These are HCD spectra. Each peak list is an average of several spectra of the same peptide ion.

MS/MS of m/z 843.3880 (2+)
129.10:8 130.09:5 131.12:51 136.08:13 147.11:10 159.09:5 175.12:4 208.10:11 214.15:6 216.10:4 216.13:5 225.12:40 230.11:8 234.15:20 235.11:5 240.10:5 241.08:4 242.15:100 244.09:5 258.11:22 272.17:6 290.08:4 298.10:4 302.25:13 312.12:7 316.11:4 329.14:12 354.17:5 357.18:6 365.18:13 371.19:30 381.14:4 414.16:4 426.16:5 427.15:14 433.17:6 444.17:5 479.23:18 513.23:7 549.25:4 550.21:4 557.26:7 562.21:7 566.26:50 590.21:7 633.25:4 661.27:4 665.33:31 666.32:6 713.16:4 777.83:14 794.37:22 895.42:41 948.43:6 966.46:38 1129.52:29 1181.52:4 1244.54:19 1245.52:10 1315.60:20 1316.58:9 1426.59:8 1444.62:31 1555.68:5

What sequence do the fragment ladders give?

The precursor's neutral mass is 1684.761 Da, given m/z 843.3880 and charge 2+.

Reading from the C-terminal end, the y series starts at water plus a proton (19.018):
y1 147.11: +128.09 = K
y2 234.15: +87.04 = S
y3 365.18: +131.03 = M
y4 479.23: +114.05 = N
y5 566.26: +87.03 = S
y6 665.33: +99.07 = V
y7 794.37: +129.04 = E
y8 895.42: +101.05 = T
y9 966.46: +71.04 = A
y10 1129.52: +163.06 = Y
y11 1244.54: +115.02 = D
y13 1444.62: +200.08 = possibly A + E, or C + P (order not shown)
Delta (MH+ - last y): 241.15 = possibly L/I + Q (order not shown)

b series, read from the N-terminus, starting from a proton (1.007):
b2 242.15: +241.14 = possibly L/I + Q (order not shown)
b3 371.19: +129.04 = possibly E
b(n) 557.26: +186.07 = possibly W, or A + D, or E + G (order not shown)

Across the two ladders, b 371.19 to the complement of y 1244.54: 71.05 = A

The steps fix [gap 241.14][gap 129.04]ADYATEVSNMSK, where a mass stands for residues that they leave open.

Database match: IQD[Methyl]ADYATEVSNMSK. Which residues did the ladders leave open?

- IQ: calculated 241.143, observed 241.14
- D[Methyl]: calculated 129.043, observed 129.04
Its calculated mass is 1684.761 Da, and the precursor gives 1684.761.

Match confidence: confident
Identified fragments:
mz,ion
147.11,y1
234.15,y2
365.18,y3
479.23,y4
566.26,y5
665.33,y6
794.37,y7
895.42,y8
966.46,y9
1129.52,y10
1244.54,y11
1315.60,y12
1444.62,y13
242.15,b2
371.19,b3
557.26,b5
129.10,y1-H2O
130.09,y1-NH3
216.13,y2-H2O
948.43,y9-H2O
1426.59,y13-H2O
1555.68,y14-NH3
777.83,y14-H2O^2
225.12,b2-NH3
354.17,b3-NH3
214.15,a2
230.11,internal-QD[Methyl]-CO
235.11,internal-YA
258.11,internal-QD[Methyl]
316.11,internal-D[Methyl]AD
329.14,internal-QD[Methyl]A
444.17,internal-QD[Methyl]AD
136.08,imm. Y